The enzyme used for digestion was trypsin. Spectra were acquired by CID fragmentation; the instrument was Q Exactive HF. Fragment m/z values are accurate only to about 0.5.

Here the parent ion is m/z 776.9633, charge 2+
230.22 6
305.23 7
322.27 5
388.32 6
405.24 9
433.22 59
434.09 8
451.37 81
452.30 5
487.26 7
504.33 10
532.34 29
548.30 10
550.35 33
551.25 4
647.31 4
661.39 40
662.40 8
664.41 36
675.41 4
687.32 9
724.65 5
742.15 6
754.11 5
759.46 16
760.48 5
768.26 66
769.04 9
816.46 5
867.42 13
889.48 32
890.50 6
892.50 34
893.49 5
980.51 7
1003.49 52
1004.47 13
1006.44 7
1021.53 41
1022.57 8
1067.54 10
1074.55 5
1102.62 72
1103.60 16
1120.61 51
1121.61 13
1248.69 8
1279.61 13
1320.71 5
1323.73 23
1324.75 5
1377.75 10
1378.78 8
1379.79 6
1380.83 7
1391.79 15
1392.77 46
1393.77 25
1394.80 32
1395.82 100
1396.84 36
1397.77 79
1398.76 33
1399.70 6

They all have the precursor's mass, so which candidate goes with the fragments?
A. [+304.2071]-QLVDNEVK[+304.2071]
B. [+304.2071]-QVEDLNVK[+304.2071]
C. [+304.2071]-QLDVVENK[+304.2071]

[+304.2071]-QVEDLNVK[+304.2071], labeled B.

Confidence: confident
Fragment assignments: a1 at 405.24, b1 at 433.22, b1 13C at 434.09, y1 at 451.37, y1 13C at 452.30, a2 at 504.33, b2 at 532.34, y2 at 550.35, y2 13C at 551.25, y3-17 at 647.31, b3 at 661.39, b3 13C at 662.40, y3 at 664.41, y4-18 or b4-17 at 759.46, parent-18(2+) at 768.26, b5 at 889.48, b5 13C at 890.50, y5 at 892.50, y5 13C at 893.49, b6 at 1003.49, b6 13C at 1004.47, y6 at 1021.53, y6 13C at 1022.57, a7 at 1074.55, b7 at 1102.62, y7 at 1120.61, y7 13C at 1121.61